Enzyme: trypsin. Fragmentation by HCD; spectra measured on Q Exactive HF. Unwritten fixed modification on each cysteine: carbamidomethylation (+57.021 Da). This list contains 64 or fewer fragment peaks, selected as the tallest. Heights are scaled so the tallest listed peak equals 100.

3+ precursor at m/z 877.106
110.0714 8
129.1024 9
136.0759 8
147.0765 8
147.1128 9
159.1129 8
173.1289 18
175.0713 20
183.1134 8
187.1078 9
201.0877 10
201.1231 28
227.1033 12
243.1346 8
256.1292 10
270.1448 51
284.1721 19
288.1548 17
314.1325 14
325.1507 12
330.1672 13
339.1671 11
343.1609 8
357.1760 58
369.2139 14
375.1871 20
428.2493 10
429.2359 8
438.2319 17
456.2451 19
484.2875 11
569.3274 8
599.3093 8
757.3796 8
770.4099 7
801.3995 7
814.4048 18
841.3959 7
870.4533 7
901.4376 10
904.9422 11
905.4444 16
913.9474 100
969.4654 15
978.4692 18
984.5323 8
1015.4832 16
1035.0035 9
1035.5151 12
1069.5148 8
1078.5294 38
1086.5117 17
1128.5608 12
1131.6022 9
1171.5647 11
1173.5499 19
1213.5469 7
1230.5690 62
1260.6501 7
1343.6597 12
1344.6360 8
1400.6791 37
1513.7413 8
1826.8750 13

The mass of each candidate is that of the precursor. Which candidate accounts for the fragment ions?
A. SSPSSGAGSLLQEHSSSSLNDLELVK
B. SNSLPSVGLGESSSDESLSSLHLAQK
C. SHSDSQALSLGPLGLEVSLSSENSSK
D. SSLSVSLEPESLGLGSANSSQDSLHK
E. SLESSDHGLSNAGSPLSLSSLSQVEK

Choice D, SSLSVSLEPESLGLGSANSSQDSLHK. Matched b and y ions by option: 2 for A, 2 for B, 1 for C, 23 for D and 3 for E.

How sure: firm
Peak labels: 110.0714 imm H; 129.1024 y1-H2O; 147.0765 a2; 147.1128 y1; 159.1129 int SV-CO; 173.1289 int SL-CO; 175.0713 b2; 183.1134 int SL-H2O; 187.1078 int SV; 201.1231 int SL; 227.1033 int EP; 243.1346 int LE; 270.1448 b3-H2O; 284.1721 y2; 288.1548 b3; 314.1325 int PES; 330.1672 int SLE; 357.1760 b4-H2O; 375.1871 b4; 429.2359 int VSLE; 456.2451 b5-H2O; 484.2875 y4; 599.3093 y5; 757.3796 y15^2; 814.4048 y7; 901.4376 y8; 904.9422 y18-H2O^2; 905.4444 y18-NH3^2; 913.9474 y18^2; 969.4654 y19-H2O^2; 978.4692 y19^2; 1015.4832 y9; 1035.0035 y20^2; 1069.5148 y21-H2O^2; 1078.5294 y21^2; 1086.5117 y10; 1171.5647 y23^2; 1173.5499 y11; 1213.5469 y12-NH3; 1230.5690 y12; 1343.6597 y13; 1400.6791 y14; 1513.7413 y15; 1826.8750 y18